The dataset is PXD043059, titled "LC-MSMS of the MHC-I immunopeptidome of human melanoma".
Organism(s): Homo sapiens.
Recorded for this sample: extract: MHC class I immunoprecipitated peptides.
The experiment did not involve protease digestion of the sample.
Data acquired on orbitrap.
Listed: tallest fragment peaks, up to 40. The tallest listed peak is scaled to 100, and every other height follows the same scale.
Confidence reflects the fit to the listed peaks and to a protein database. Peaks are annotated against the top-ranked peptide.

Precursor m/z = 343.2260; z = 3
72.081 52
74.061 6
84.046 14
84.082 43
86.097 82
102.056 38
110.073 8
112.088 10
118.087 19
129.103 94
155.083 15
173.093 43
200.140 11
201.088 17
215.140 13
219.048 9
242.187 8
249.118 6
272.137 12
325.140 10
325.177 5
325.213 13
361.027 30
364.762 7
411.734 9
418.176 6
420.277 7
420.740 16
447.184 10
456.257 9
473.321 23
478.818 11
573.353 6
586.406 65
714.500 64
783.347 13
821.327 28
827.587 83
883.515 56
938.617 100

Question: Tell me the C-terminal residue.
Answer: V, that is, valine.

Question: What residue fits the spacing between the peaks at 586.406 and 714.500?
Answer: It works out to 128.094, which fits lysine (K) (residue mass 128.095).

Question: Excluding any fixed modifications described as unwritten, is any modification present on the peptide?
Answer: No, nothing to report.

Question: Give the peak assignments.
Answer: 118.087 -> y1 +V, 473.321 -> y4 +KRA, 586.406 -> y5 +L, 714.500 -> y6 +K, 827.587 -> y7 +I, 478.818 -> y8^2 +E, 201.088 -> b2 +AE, 420.277 -> b7^2, 938.617 -> y8-H2O, 173.093 -> a2, 242.187 -> int(IK), 72.081 -> Imm-V, 84.046 -> Imm-E-H2O, 84.082 -> Imm-K-NH3, 86.097 -> Imm-L/I, 102.056 -> Imm-E, 112.088 -> Imm-R-NH3

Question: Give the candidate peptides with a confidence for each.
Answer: AEIKLKRAV
P(correct): 99%